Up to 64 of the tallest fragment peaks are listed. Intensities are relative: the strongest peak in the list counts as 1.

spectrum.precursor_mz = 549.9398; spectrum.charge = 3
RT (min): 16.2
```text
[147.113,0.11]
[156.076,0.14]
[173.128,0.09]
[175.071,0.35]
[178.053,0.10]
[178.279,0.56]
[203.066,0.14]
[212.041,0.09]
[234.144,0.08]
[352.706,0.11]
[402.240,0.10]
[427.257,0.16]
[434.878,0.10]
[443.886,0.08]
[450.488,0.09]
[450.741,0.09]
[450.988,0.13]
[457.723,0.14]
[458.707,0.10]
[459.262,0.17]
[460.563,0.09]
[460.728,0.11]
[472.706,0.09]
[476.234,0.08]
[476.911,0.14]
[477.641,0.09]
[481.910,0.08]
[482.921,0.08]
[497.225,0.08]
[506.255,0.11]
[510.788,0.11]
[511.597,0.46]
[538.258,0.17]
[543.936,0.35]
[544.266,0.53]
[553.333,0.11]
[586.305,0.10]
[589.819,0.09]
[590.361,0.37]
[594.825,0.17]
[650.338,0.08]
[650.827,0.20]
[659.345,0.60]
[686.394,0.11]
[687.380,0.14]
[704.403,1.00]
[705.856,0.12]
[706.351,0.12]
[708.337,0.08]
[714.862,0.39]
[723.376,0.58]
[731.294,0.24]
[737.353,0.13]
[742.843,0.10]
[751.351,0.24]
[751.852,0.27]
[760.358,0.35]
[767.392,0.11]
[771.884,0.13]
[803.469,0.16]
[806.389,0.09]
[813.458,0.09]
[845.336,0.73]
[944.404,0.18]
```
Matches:
  DSQERDNVNSRLSK, probability 99%
PTMs: none; Theoretical neutral mass: 1646.7972 Da; Intensity explained: 64%; Backbone bonds with an ion: 10 of 13; Protein: Retroelement silencing factor 1 (RESF1, Q9HCM1); Position in protein: 1691-1704; Species: Homo sapiens; Observed mass: 1646.798 Da; Order not shown by the fragments: R5-D6, S10-L12
Fragment annotation:
y1	147.113
y2	234.144
y5	590.361
y6	704.403
y6++	352.706
y7	803.469
y7++	402.240
y8++	459.262
y10++	594.825
y11++	659.345
y12++	723.376
y13+++	511.597
b2	203.066
b6	731.294
b7	845.336
b8	944.404
b8++	472.706
b13++	751.351
y6-H2O	686.394
y6-NH3	687.380
y11-H2O++	650.338
y11-NH3++	650.827
y12-NH3++	714.862
b13-NH3++	742.843
a2	175.071
p-H2O+++	543.936
p-NH3+++	544.266
b13++ isotope	751.852

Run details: Species in the dataset: Homo sapiens and Mus musculus. The sample: genotype: JMJD5 catalytically dead mutant. Proteolytic enzyme: trypsin. Data were collected with HCD fragmentation on Orbitrap Fusion Lumos.